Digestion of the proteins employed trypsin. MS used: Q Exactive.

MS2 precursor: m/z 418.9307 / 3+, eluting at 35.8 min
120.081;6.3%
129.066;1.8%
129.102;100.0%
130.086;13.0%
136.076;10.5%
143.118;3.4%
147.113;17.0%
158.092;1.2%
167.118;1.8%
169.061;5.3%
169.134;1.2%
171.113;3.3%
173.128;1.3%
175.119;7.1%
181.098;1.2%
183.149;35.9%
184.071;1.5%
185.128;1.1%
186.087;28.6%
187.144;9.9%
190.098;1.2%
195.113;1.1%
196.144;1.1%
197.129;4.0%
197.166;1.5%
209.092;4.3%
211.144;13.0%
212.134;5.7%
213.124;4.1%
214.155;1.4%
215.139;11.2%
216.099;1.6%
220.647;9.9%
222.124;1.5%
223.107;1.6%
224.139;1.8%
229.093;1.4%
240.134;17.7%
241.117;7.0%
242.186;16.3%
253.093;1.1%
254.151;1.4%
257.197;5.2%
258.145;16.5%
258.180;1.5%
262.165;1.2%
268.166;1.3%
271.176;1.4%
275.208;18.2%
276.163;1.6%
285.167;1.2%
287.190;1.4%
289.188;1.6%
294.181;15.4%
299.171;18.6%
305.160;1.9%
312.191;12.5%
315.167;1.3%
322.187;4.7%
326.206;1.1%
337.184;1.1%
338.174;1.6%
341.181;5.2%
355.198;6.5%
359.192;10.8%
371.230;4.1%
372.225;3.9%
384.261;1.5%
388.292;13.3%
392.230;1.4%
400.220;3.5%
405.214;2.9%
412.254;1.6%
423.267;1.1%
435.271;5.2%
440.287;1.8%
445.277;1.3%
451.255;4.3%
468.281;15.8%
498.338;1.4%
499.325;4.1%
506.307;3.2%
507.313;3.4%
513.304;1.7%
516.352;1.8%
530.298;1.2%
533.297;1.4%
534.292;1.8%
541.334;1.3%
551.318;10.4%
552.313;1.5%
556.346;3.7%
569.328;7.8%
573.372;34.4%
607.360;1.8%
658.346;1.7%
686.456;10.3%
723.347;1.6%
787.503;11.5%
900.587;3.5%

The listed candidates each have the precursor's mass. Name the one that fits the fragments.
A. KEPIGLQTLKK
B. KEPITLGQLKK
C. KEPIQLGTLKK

B. Matches (b and y ions) = 9 for A, 15 for B and 9 for C.

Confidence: confident
Peak identities: 129.10 (y1-H2O) | 130.09 (y1-NH3) | 147.11 (y1) | 240.13 (b2-H2O) | 241.12 (b2-NH3) | 257.20 (y2-H2O) | 258.15 (b2) | 258.18 (y2-NH3) | 275.21 (y2) | 276.16 (b5-H2O^2+) | 285.17 (b5^2+) | 287.19 (y5^2+) | 294.18 (PIT-H2O internal) | 299.17 (LGQ internal) | 312.19 (PIT internal) | 337.18 (b3-H2O) | 338.17 (b3-NH3) | 355.20 (b3) | 388.29 (y3) | 400.22 (TLGQ internal) | 412.25 (LGQL internal) | 440.29 (a4) | 451.26 (b4-NH3) | 468.28 (b4) | 498.34 (y4-H2O) | 499.33 (y9^2+) | 516.35 (y4) | 541.33 (a5) | 551.32 (b5-H2O) | 556.35 (y5-NH3) | 569.33 (b5) | 573.37 (y5) | 686.46 (y6) | 787.50 (y7) | 900.59 (y8)